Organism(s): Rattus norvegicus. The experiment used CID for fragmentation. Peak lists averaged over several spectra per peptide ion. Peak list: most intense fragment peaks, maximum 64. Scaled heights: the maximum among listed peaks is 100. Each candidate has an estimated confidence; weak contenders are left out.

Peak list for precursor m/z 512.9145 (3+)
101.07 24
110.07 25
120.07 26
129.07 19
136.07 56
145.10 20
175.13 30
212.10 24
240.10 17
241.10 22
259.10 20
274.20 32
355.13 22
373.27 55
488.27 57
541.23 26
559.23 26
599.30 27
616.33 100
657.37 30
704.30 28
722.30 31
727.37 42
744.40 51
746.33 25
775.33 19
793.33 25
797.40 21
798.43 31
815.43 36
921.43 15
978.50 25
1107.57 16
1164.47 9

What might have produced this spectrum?
ATGAEEYAQQDVVR 99%

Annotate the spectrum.
373.27	y(3)
488.27	y(4)
616.33	y(5)
744.40	y(6)
815.43	y(7)
978.50	y(8)
1107.57	y(9)
559.23	b(6)
722.30	b(7)
793.33	b(8)
1164.47	b(11)
599.30	y(5)-NH3
727.37	y(6)-NH3
797.40	y(7)-H2O
798.43	y(7)-NH3
212.10	b(3)-H2O
541.23	b(6)-H2O
704.30	b(7)-H2O
775.33	b(8)-H2O
145.10	a(2)
129.07	GA internal

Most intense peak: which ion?
At m/z 616.33: y(5), corresponding to the last 5 residues (QDVVR), charge 1+.

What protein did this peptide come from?
2',3'-cyclic-nucleotide 3'-phosphodiesterase (Cnp, P13233), residues 261 to 274.

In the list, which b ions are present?
b6, b7, b8 and b11.